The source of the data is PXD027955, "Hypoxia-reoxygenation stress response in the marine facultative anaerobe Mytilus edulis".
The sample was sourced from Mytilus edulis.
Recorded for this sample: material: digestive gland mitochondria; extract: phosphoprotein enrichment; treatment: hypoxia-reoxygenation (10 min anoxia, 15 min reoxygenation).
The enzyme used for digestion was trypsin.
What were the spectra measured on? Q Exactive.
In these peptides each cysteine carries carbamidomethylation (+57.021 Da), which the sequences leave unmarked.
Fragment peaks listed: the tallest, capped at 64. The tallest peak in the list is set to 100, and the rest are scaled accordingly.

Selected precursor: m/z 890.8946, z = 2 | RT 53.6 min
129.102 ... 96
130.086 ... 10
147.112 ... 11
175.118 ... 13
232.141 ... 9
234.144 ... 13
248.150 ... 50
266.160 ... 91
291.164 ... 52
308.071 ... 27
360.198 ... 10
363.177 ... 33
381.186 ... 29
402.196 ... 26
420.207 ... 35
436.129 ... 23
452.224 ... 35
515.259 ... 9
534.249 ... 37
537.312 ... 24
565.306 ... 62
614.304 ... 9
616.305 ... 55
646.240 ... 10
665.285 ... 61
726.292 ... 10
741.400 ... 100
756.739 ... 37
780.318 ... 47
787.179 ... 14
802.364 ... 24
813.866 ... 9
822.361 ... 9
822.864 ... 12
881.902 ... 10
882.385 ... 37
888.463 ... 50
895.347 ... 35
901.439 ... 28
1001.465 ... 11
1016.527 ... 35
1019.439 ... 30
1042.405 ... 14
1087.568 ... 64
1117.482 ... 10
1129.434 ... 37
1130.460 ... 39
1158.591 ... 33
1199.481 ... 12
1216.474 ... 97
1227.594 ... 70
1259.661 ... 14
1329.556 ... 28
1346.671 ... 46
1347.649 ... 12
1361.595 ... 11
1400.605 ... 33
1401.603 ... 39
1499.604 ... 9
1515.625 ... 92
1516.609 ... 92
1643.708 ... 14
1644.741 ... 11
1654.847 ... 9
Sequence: HKDAISSFDDMNEGSK
Assignment confidence: 0.99
Modifications: none
Elemental formula: C73H113N21O29S
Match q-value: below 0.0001
Protein: oxoglutarate dehydrogenase (succinyl-transferring) (MEDL_47223, A0A8S3TLU8)
Residues: 617-632
Species: Mytilus edulis
Neutral mass: 1779.775 Da
Interpreted peaks: 1216.474 y11, 129.102 y1-H2O, 1515.625 y14, 266.160 b2, 565.306 b5, 665.285 y6, 291.164 y3, 248.150 b2-H2O, 780.318 y7, 1401.603 y13 isotope, 882.385 precursor-NH3 2+, 534.249 y5, 1129.434 y10, 452.224 b4, 420.207 y4, 895.347 y8, 1400.605 y13, 363.177 b3-H2O, 381.186 b3, 1329.556 y12, 402.196 y4-H2O, 537.312 a5, 1042.405 y9, 1643.708 y15, 234.144 y2, 822.864 y15 2+ isotope, 147.112 y1, 1001.465 b9, 130.086 y1-NH3, 822.361 y15 2+